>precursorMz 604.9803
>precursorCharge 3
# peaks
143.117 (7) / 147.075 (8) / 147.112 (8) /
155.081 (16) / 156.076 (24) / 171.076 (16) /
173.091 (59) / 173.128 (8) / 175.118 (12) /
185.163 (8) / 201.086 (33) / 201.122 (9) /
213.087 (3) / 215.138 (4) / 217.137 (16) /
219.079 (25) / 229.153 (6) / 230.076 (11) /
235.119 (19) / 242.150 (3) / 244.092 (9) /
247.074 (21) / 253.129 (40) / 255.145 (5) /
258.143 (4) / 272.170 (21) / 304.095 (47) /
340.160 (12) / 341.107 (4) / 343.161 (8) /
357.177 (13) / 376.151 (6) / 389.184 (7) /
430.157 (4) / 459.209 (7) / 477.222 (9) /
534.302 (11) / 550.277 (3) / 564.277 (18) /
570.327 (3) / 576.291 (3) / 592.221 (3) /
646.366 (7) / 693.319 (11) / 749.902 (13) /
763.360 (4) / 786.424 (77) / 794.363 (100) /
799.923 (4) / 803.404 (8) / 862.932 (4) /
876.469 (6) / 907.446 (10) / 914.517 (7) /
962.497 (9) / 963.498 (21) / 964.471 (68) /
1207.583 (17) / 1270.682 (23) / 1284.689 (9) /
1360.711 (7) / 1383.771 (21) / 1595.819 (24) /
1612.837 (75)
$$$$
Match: AENDLNELKPLVHSPH, 99%
Theoretical neutral mass: 1811.9166 Da; Mass error: +1.4 ppm; Bond coverage: 11 of 15; Protein match: WD repeat-containing protein 26 (WDR26, Q9H7D7); Protein positions: 175-190; Taxon: Homo sapiens; Precursor neutral mass: 1811.919 Da; Cleavage: one end was not made by the enzyme; Order not shown by the fragments: A1-E2, N6-L8, P10-L11
Fragment matches:
156.076	y1
173.091	a2
201.086	b2
230.076	internal ND
235.119	y2-H2O
244.092	internal EN
253.129	y2
340.160	y3
343.161	internal NDL
357.177	internal LNE
430.157	b4
459.209	y4-H2O
477.222	y4
534.302	internal PLVHS
576.291	y5
749.902	y13^2
786.424	y7
862.932	y15-NH3^2
914.517	y8
1270.682	y11
1383.771	y12
1595.819	y14-NH3
1612.837	y14

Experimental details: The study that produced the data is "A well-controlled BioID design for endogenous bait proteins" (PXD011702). The biological material was derived from Homo sapiens. Protein cleavage by trypsin. Mass spectrometer used: Q Exactive. Fragment m/z values are singly charged equivalents where a charge could be assigned, and as recorded otherwise.